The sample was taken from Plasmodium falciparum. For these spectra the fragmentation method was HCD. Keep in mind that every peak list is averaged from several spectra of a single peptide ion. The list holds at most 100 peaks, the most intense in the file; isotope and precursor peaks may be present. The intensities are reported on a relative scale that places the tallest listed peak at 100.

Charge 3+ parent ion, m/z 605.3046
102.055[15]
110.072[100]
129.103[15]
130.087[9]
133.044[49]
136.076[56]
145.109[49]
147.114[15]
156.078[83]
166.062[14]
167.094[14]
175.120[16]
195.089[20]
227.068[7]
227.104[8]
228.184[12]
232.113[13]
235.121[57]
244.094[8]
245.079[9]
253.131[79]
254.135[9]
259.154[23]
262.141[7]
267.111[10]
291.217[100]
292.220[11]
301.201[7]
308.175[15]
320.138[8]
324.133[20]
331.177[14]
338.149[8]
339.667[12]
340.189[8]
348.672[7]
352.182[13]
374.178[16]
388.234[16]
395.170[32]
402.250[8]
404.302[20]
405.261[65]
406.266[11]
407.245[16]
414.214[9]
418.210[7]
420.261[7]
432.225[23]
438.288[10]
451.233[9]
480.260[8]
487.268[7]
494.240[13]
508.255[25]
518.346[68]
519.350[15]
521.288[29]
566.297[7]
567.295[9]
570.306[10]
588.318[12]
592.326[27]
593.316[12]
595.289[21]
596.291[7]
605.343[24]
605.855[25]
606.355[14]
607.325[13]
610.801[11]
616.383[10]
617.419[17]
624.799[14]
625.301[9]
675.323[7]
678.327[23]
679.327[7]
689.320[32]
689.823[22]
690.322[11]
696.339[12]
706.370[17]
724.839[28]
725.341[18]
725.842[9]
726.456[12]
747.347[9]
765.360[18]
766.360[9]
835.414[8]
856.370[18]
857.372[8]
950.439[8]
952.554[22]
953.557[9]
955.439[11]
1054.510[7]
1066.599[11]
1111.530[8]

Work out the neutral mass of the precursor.
M = (m/z − 1.00728) × 3 = 1812.892 Da.

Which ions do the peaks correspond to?
immonium E (102.055); immonium C(cam) (133.044); immonium Y (136.076); tag ion (145.109); y1 (291.217); y1 isotope (292.220); b1 (308.175); y2-NH3 (388.234); y2 (405.261); y2 isotope (406.266); b2 (407.245); y3 (518.346); y3 isotope (519.350); b3 (521.288); b4 (592.326); y4 (617.419); b5 (706.370); b6 (835.414); b7 (950.439)

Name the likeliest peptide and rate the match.
(+144.10)-YVNANEDSC(+57.02)VLNK(+144.10), very strong